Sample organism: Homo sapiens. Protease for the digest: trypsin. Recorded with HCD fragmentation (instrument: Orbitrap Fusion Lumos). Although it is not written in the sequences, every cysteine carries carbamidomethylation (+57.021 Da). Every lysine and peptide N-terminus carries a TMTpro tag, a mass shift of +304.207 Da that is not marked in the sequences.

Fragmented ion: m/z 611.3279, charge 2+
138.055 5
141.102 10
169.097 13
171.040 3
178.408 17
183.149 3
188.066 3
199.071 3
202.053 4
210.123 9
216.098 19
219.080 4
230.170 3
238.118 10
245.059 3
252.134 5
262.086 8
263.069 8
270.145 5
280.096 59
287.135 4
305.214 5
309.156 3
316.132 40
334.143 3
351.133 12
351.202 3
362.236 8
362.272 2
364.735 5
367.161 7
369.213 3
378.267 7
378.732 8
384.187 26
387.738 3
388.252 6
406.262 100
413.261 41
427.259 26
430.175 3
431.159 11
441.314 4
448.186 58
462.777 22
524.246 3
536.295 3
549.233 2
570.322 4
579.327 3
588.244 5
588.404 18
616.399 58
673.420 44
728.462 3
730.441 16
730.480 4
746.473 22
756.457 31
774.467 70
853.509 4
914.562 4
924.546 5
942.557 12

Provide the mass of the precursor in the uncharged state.
Neutral mass: 1220.641 Da; formula: (m/z − 1.00728) × 2.

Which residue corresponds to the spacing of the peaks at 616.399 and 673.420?
With a residue mass of 57.021, glycine (G) matches the gap of 57.021.

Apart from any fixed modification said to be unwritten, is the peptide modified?
Yes. Modification(s): oxidation on M8.

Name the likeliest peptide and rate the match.
  TPIGTPAM(+15.99)N, confident, 99%

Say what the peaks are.
PA-28 internal (141.102) | PA internal (169.097) | y2-64 (216.098) | AM(+15.99) internal (219.080) | TPA-18 internal (252.134) | y2-18 (262.086) | y2-17 (263.069) | TPA internal (270.145) | y2 (280.096) | y3-64 (287.135) | cleaved tag (305.214) | PAM(+15.99) internal (316.132) | y3 (351.133) | PIGT internal (369.213) | a1 (378.267) | y4-64 (384.187) | b1 (406.262) | y4-18 (430.175) | y4-17 (431.159) | y4 (448.186) | y5 (549.233) | prec-64^2 (579.327) | y6-18 (588.244) | a3 (588.404) | b3 (616.399) | b4 (673.420) | a5 (746.473) | b5-18 (756.457) | b5 (774.467) | b6-18 (853.509) | a7 (914.562) | b7-18 (924.546) | b7 (942.557)

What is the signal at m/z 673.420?
It is b4 at m/z 673.420: the first 4 residues (TPIG), charge 1+.

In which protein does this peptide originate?
Splicing factor 3B subunit 1 (SF3B1, O75533), residues 358 to 366.

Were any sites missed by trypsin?
The peptide contains none.

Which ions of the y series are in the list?
y2, y3, y4 and y5.